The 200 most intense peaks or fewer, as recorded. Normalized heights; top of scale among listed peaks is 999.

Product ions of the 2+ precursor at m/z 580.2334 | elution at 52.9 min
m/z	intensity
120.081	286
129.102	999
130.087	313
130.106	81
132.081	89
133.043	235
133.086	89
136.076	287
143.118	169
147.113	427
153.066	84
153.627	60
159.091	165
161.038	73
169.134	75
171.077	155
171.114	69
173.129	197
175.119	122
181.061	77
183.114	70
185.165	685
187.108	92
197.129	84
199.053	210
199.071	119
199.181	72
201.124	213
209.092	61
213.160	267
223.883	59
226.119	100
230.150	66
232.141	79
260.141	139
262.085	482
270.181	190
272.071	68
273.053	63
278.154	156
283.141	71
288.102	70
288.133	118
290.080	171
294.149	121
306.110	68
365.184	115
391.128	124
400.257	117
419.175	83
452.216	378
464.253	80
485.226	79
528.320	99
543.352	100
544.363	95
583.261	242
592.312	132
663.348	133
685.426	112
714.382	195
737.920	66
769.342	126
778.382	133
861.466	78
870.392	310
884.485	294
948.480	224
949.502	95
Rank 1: C[Carbamidomethyl]ETWMSSMK
Confidence: 99%
Elemental formula: C47H74N12O16S3 | Theoretical neutral mass: 1158.4508 Da | Mass error: +1.3 ppm | Matched intensity: 42% | Bonds covered: 7 of 8 | Measured neutral mass: 1158.452 Da | Order not fixed by the main ion series: C1-E2
Identified fragments: 147.113: y1 | 278.154: y2 | 365.184: y3 | 452.216: y4 | 583.261: y5 | 769.342: y6 | 870.392: y7 | 290.080: b2 | 391.128: b3 | 129.102: y1-H2O | 130.087: y1-NH3 | 260.141: y2-H2O | 272.071: b2-H2O | 133.043: a1 | 262.085: a2 | 288.102: internal MSS-H2O | 306.110: internal MSS | 419.175: internal TWM | 159.091: W immonium | 130.106: y1-H2O 13C

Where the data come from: The sample: organism: Clostridium kluyveri-dominated enrichment culture; material: cell pellet; medium: mineral medium. The digestion used trypsin. The measurements used Q Exactive as the mass spectrometer and HCD for fragmentation.